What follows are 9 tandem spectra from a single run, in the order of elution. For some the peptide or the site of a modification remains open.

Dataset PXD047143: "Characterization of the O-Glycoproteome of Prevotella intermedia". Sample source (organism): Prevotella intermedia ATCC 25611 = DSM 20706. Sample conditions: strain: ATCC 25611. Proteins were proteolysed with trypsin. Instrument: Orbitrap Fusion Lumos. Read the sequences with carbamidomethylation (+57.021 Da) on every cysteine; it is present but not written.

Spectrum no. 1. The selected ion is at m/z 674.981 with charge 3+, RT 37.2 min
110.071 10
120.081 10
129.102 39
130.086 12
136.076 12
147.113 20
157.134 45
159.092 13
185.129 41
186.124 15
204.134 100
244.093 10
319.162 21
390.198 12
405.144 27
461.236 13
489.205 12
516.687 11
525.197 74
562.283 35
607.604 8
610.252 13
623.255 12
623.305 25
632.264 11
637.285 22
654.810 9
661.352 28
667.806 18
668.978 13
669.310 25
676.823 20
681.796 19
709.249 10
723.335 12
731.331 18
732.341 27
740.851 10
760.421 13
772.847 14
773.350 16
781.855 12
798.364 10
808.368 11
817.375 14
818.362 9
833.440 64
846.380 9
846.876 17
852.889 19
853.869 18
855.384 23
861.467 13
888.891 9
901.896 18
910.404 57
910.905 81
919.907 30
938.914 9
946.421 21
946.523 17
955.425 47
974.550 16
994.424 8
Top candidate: LAENDQPAGDLTVVTAADGK plus a calcium ion in place of two protons (+37.947 Da), site not determined (prob. 90%)
Protein: Lipocalin-like domain-containing protein (CUB97_06975, A0A2M8M9W2) | Position in protein: 60-79
Peak labels: {"y1+": 147.113, "y2+": 204.134, "y3+": 319.162, "y4+": 390.198, "y5+": 461.236, "y6+": 562.283, "y7+": 661.352, "y8+": 760.421, "y9+": 861.467, "y10+": 974.550, "y14++": 676.823, "y15++": 740.851, "y16++": 798.364, "y17++": 855.384, "y18++": 919.907, "y19++": 955.425, "y19+++": 637.285, "b2+": 185.129, "y1-H2O+": 129.102, "y1-NH3+": 130.086, "y2-H2O+": 186.124, "y15-NH3++": 732.341, "y17-H2O++": 846.380, "y17-NH3++": 846.876, "y18-H2O++": 910.905, "y19-H2O++": 946.421, "a2+": 157.134, "p-H2O+++": 668.978, "p-NH3+++": 669.310, "internal-EN": 244.093}

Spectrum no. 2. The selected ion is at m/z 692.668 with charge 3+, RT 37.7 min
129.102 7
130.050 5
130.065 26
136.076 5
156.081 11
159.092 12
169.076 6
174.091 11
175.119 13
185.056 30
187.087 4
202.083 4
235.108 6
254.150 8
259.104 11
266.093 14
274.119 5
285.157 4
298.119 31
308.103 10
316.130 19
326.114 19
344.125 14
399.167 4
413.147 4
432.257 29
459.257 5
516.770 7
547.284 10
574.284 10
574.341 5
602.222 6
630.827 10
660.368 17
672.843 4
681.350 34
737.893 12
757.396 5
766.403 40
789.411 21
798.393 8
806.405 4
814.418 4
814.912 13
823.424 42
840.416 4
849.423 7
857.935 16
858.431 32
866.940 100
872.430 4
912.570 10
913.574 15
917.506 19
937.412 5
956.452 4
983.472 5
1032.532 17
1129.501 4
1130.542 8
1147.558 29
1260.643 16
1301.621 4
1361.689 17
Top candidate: (ac)-DWSNGLTLDDKEIDKER (prob. 85%); or other (prob. 15%)
Theoretical neutral mass: 2074.9807 Da | Share of listed intensity explained: 72% | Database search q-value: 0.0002
Peak labels: {"y1+": 175.119, "y3+": 432.257, "y4+": 547.284, "y5+": 660.368, "y6+": 789.411, "y7+": 917.506, "y7++": 459.257, "y8+": 1032.532, "y8++": 516.770, "y9+": 1147.558, "y9++": 574.284, "y10+": 1260.643, "y10++": 630.827, "y11+": 1361.689, "y11++": 681.350, "y12++": 737.893, "y13++": 766.403, "y14++": 823.424, "y15++": 866.940, "b2+": 344.125, "b5+": 602.222, "y9-NH3+": 1130.542, "y11-NH3++": 672.843, "y13-H2O++": 757.396, "y14-H2O++": 814.418, "y14-NH3++": 814.912, "y15-H2O++": 857.935, "y15-NH3++": 858.431, "b2-H2O+": 326.114, "b3-H2O+": 413.147, "a1+": 130.050, "a2+": 316.130, "internal-SN": 202.083, "internal-SNG": 259.104, "internal-WS": 274.119, "internal-NGL": 285.157, "imm. W": 159.092}

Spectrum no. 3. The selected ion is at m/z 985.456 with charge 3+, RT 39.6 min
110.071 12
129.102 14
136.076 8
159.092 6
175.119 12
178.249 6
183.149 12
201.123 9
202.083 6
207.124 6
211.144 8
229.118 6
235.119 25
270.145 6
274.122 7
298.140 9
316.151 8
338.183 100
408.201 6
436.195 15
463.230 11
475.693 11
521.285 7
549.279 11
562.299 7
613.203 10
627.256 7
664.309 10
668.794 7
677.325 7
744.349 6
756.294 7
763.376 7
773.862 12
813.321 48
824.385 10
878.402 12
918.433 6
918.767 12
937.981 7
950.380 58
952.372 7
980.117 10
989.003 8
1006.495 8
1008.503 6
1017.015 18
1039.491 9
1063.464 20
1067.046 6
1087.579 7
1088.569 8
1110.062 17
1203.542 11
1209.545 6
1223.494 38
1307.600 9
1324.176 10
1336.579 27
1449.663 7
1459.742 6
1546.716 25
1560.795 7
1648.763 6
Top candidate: no confident match

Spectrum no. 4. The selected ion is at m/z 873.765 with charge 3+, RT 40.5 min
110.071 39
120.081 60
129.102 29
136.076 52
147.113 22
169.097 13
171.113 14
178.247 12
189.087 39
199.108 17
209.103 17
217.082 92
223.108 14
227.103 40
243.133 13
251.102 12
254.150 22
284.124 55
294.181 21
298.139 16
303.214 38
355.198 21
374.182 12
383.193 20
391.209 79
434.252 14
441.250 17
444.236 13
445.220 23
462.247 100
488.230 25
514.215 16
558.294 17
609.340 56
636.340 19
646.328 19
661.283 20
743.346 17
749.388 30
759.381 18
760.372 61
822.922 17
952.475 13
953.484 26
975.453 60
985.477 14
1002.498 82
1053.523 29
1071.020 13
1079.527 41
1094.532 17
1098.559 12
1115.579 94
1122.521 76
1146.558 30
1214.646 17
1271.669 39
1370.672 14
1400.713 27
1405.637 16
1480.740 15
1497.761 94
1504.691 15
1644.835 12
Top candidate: (+26)-LNHAPEATDFPEGVIELNNNDRK (prob. 85%); or other (prob. 15%)
Theoretical neutral mass: 2618.2725 Da | Share of listed intensity explained: 83% | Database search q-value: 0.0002
Peak labels: {"y1+": 147.113, "y2+": 303.214, "y5+": 646.328, "y6+": 760.372, "y8+": 1002.498, "y9+": 1115.579, "y9++": 558.294, "y10+": 1214.646, "y11+": 1271.669, "y11++": 636.340, "y12+": 1400.713, "y13+": 1497.761, "y13++": 749.388, "y14+": 1644.835, "y14++": 822.922, "y19++": 1079.527, "b2+": 254.150, "b3+": 391.209, "b4+": 462.247, "b7+": 759.381, "b9+": 975.453, "b9++": 488.230, "b10+": 1122.521, "b13+": 1405.637, "y1-H2O+": 129.102, "y6-NH3+": 743.346, "y8-NH3+": 985.477, "y9-NH3+": 1098.559, "y13-NH3+": 1480.740, "y19-NH3++": 1071.020, "b3-NH3+": 374.182, "b4-H2O+": 444.236, "b4-NH3+": 445.220, "a4+": 434.252, "a10+": 1094.532, "internal-AP": 169.097, "internal-TD-CO": 189.087, "internal-PE-CO": 199.108, "internal-HA": 209.103, "internal-TD": 217.082, "internal-PE": 227.103, "internal-IE": 243.133, "internal-PEG": 284.124, "internal-APE": 298.139, "internal-PEGV": 383.193, "internal-PEATD": 514.215, "internal-PEATDF": 661.283, "imm. H": 110.071, "imm. F": 120.081}

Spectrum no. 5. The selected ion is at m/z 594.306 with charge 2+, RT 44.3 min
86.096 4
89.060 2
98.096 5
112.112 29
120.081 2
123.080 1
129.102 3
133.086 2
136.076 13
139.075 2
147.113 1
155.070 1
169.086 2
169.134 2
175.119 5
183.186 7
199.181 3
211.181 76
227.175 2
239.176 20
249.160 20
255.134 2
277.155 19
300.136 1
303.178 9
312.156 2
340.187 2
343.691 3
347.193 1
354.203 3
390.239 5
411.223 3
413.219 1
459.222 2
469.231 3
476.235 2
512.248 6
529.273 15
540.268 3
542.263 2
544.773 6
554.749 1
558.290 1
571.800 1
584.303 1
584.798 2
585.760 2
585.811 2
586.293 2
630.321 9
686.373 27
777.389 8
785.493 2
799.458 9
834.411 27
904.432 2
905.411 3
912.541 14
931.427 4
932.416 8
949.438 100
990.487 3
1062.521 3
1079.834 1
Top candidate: (+26)-VLDGFTPEQR (prob. 70%); or other (prob. 30%)
Peak labels: {"y1+": 175.119, "y2+": 303.178, "y4+": 529.273, "y5+": 630.321, "y6+": 777.389, "y7+": 834.411, "y8+": 949.438, "y9+": 1062.521, "b2+": 239.176, "b3+": 354.203, "b4+": 411.223, "b5+": 558.290, "y4-NH3+": 512.248, "y8-H2O+": 931.427, "y8-NH3+": 932.416, "a1+": 98.096, "a2+": 211.181, "imm. L/I": 86.096, "imm. F": 120.081}

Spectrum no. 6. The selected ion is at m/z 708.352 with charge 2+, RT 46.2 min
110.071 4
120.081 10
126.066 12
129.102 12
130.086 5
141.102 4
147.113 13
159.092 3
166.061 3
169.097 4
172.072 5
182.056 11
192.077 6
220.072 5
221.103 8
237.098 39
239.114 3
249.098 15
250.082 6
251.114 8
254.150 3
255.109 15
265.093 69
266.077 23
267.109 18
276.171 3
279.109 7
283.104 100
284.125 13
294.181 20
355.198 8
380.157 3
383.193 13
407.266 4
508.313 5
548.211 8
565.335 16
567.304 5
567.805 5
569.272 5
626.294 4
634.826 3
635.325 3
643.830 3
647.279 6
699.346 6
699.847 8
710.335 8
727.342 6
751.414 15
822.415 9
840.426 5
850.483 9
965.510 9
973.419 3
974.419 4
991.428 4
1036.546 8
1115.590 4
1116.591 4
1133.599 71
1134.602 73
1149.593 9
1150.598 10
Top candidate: EH(ox)PADVWGTIFK (prob. 75%); or other (prob. 25%)
Peak labels: {"y1+": 147.113, "y2+": 294.181, "y3+": 407.266, "y4+": 508.313, "y5+": 565.335, "y6+": 751.414, "y7+": 850.483, "y8+": 965.510, "y9+": 1036.546, "y10+": 1133.599, "y10++": 567.304, "y11++": 643.830, "b2+": 283.104, "b3+": 380.157, "y1-H2O+": 129.102, "y1-NH3+": 130.086, "y2-H2O+": 276.171, "y10-H2O+": 1115.590, "y11-H2O++": 634.826, "b2-H2O+": 265.093, "b5-H2O+": 548.211, "b6-H2O+": 647.279, "b9-H2O+": 991.428, "b11-H2O++": 626.294, "a2+": 255.109, "p-H2O++": 699.346, "internal-PA-CO": 141.102, "internal-PA": 169.097, "internal-H(ox)P": 251.114, "internal-PAD": 284.125, "internal-PADV": 383.193, "internal-PADVW": 569.272, "imm. H": 110.071, "imm. F": 120.081, "imm. W": 159.092, "y10++ iso1": 567.805, "y11-H2O++ iso1": 635.325, "p-H2O++ iso1": 699.847, "y10-H2O+ iso1": 1116.591, "y10+ iso1": 1134.602}

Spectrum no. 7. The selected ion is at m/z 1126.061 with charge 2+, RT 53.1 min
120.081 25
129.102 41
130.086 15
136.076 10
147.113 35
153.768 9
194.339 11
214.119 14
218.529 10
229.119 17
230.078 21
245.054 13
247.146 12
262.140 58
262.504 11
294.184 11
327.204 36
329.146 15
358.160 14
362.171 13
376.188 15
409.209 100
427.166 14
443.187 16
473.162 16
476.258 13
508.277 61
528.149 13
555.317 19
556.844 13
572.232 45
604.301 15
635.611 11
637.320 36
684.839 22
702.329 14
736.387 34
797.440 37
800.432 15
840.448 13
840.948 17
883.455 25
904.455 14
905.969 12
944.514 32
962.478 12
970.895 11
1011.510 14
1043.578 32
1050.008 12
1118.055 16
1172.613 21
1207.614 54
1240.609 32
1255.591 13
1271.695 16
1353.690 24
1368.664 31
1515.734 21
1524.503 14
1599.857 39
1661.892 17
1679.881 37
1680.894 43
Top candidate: VNN(deam)NEPTKLDELFVEVFDK (prob. 80%); or VNNN(deam)EPTKLDELFVEVFDK (prob. 15%)
The doubt is over which residue is modified.
Peak labels (first sequence): {"y1+": 147.113, "y2+": 262.140, "y3+": 409.209, "y4+": 508.277, "y5+": 637.320, "y6+": 736.387, "y7+": 883.455, "y10+": 1240.609, "y11+": 1353.690, "y14+": 1679.881, "y14++": 840.448, "b2+": 214.119, "b3+": 329.146, "b4+": 443.187, "b5+": 572.232, "b9+": 1011.510, "b11+": 1255.591, "b12+": 1368.664, "b12++": 684.839, "b13+": 1515.734, "y1-H2O+": 129.102, "y1-NH3+": 130.086, "y14-H2O+": 1661.892, "internal-LD": 229.119, "internal-NN(deam)": 230.078, "internal-FV": 247.146, "internal-PTK": 327.204, "internal-LDE": 358.160, "internal-VFD": 362.171, "internal-FVE": 376.188, "internal-NN(deam)NE": 473.162, "internal-PTKLD": 555.317, "imm. F": 120.081, "y14++ iso1": 840.948, "y14+ iso1": 1680.894}

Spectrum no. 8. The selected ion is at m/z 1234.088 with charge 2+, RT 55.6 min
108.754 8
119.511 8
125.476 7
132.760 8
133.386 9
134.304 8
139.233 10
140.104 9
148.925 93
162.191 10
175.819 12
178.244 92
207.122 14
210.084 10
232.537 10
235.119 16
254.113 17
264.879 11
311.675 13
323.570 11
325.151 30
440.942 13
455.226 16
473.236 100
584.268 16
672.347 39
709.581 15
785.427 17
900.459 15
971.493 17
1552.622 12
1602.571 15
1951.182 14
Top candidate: VN(-nh3)GALPHIDAWYDAFNVQPNDK (prob. 40%); or other (prob. 60%)
Peak labels: {"y4+": 473.236, "b3+": 254.113, "b4+": 325.151, "b7+": 672.347, "b8+": 785.427, "b9+": 900.459, "b10+": 971.493, "y4-H2O+": 455.226, "y5-NH3+": 584.268}

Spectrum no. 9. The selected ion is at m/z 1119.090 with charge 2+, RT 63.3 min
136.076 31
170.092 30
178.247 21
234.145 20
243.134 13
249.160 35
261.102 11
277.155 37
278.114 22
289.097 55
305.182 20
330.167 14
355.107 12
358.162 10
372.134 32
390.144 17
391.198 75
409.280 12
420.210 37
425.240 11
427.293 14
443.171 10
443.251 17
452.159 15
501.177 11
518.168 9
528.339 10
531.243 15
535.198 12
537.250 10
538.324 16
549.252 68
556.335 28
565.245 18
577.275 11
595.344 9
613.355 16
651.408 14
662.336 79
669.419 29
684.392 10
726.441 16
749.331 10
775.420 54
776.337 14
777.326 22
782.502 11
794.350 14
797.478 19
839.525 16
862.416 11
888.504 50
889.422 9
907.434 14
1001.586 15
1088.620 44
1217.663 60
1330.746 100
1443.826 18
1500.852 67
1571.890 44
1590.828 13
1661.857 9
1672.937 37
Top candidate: unidentified